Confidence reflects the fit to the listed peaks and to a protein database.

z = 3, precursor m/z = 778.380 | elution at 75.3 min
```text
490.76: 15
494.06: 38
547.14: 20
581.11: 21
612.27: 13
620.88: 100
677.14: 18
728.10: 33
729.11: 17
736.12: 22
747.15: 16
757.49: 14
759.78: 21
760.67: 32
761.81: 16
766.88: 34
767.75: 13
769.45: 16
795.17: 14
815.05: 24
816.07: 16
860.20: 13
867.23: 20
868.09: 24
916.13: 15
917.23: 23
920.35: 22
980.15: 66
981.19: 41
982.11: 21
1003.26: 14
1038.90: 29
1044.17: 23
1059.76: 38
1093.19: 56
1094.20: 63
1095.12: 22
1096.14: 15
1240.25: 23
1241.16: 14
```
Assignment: LAM(+15.99)QEFMILPVGATSFSEAM(+15.99)K
Probability: 75%
Could also be: LAMQEFM(+15.99)ILPVGATSFSEAM(+15.99)K - 25%
The site of the modification is ambiguous.
Precursor neutral mass: 2332.118 Da
Assigned peaks for the first candidate: y4+ = 494.06, y5+ = 581.11, y6+ = 728.10, y7+ = 815.05, y8+ = 916.13, y10+ = 1044.17, y12+ = 1240.25, y12++ = 620.88, y13++ = 677.14, b6+ = 736.12, b7+ = 867.23, b8+ = 980.15, b9+ = 1093.19, b14++ = 759.78, b17++ = 920.35, b20++ = 1094.20, y6+ isotope = 729.11, y7+ isotope = 816.07, b8+ isotope = 981.19, y12+ isotope = 1241.16

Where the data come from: The sample was digested using trypsin. Method used for fragmentation: CID. The fragment scans are low resolution (about ±0.5 m/z).